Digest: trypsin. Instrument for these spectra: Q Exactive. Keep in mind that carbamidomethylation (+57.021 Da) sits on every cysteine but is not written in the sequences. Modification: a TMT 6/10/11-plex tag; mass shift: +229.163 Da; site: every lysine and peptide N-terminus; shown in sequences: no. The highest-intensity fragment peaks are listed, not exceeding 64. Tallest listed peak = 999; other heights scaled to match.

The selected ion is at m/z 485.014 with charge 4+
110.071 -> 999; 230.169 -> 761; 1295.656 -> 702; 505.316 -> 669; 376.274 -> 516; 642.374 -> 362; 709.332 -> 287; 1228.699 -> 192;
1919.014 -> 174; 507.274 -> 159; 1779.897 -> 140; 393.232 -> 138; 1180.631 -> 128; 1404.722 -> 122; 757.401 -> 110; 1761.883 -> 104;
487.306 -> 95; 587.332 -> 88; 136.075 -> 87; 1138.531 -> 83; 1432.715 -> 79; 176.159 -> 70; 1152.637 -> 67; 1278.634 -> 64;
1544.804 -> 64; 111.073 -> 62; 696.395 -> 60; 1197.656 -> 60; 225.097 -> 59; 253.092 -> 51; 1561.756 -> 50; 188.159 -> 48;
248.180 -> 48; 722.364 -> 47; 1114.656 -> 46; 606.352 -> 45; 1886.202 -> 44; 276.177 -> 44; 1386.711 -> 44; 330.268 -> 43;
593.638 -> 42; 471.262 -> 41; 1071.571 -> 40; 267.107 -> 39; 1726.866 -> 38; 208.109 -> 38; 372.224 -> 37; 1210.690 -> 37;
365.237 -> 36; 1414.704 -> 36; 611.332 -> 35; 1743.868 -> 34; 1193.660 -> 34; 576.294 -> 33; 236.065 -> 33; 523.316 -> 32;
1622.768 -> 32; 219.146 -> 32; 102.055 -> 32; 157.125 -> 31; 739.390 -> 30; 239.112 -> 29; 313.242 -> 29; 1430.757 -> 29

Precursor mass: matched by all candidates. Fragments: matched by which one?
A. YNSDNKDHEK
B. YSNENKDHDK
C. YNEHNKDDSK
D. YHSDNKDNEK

YNSDNKDHEK (A). Totals of matched b and y ions: 16 for A, 4 for B, 6 for C and 6 for D.

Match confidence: confident
Annotated peaks:
ion	m/z
imm(H)	110.071
cleaved tag	230.169
b7+	1295.656
y2+	505.316
y1+	376.274
y3+	642.374
b4+	709.332
y6+	1228.699
b2+	507.274
b1+	393.232
b6+	1180.631
a8+	1404.722
y4+	757.401
y2-H2O+	487.306
int DNK	587.332
imm(Y)	136.075
b8+	1432.715
a6+	1152.637
b7-NH3+	1278.634
y9+	1544.804
imm(H) M+1	111.073
int DH-CO	225.097
int DH	253.092
b9+	1561.756
y5+	1114.656
int HE	267.107
y5+++	372.224
y6-H2O+	1210.690
a1+	365.237
b8-H2O+	1414.704
b3-H2O+	576.294
imm(E)	102.055
y4-H2O+	739.390
int HE-CO	239.112
y8+	1430.757